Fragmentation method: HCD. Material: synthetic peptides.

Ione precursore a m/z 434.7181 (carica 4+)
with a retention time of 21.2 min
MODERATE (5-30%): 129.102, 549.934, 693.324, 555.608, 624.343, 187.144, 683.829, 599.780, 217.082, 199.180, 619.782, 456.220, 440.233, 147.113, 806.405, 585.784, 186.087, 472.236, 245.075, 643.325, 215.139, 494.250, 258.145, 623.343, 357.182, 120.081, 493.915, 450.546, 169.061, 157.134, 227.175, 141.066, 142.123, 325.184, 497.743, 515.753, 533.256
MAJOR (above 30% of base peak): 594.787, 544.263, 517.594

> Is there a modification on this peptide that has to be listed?
Negative.

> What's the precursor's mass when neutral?
It comes to 1734.843 Da, via (m/z − 1.00728) × 4.

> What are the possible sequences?
ANALKDEDAFKEEQK
Posterior probability: 0.99
Runners-up: n/a

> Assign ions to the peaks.
F immonium 120.081, y1-H2O+ 129.102, y1+ 147.113, b2-NH3+ 169.061, b2+ 186.087, y2-NH3+ 258.145, y7++ 440.233, y11+++ 456.220, y12+++ 493.915, y12+++ M+1 494.250, y8++ 497.743, y13+++ 517.594, y4+ 533.256, y14+++ 555.608, y10++ 619.782, y11++ 683.829

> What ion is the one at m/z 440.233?
m/z 440.233 is identified as y7++, representing the last 7 residues (AFKEEQK), charge 2+.